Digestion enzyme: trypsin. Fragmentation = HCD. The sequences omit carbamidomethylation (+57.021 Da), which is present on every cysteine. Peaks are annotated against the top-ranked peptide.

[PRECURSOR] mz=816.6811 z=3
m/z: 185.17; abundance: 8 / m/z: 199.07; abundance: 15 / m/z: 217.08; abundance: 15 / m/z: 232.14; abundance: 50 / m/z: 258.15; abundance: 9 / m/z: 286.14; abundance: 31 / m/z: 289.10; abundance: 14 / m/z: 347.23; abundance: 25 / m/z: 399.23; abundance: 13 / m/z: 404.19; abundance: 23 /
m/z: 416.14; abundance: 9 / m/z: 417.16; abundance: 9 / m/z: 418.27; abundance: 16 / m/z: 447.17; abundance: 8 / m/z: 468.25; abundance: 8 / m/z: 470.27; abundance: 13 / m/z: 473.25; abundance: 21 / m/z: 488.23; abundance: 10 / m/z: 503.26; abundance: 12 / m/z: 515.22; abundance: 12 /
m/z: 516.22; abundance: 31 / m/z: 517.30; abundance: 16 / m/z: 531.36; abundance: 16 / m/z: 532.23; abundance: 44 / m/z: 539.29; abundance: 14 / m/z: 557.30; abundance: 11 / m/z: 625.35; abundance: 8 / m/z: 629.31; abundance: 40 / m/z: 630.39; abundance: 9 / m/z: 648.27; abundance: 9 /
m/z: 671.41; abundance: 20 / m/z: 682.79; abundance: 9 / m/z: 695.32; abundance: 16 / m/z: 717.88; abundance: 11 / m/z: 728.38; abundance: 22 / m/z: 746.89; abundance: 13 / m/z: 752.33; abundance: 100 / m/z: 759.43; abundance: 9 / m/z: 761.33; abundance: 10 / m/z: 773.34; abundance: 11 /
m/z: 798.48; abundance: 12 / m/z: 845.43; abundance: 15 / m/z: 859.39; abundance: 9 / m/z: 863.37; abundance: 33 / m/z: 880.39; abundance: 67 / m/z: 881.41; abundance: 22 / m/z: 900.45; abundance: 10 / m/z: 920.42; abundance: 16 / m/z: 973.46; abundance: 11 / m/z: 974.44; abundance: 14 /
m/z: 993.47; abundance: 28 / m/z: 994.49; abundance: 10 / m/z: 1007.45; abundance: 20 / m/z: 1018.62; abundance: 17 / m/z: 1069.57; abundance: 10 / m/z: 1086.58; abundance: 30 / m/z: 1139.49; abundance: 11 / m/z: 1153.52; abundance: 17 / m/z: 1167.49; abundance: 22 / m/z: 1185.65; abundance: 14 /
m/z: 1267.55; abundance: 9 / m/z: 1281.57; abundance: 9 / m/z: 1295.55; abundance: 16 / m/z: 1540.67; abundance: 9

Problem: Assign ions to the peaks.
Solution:
232.14,y_2
404.19,y_4
695.32,y_6
752.33,y_7
880.39,y_8
993.47,y_9
1153.52,y_10
1281.57,y_11
532.23,b_4
773.34,b_7
920.42,b_8
1007.45,b_9
1167.49,b_10
1295.55,b_11
648.27,b_11++
515.22,y_5-NH3
863.37,y_8-NH3
488.23,y_9-H2O++
1139.49,a_10
289.10,int(CQ)

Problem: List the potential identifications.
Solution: CTNRPGSFSCQCLQGYQGDGR
Reliability: 99%
Likely also present: ETSEVQQAEIIEQK, charge 2, m/z 816.41; its peaks: b_4 447.17, y_4 517.30, y_6 759.43, y_9 1086.58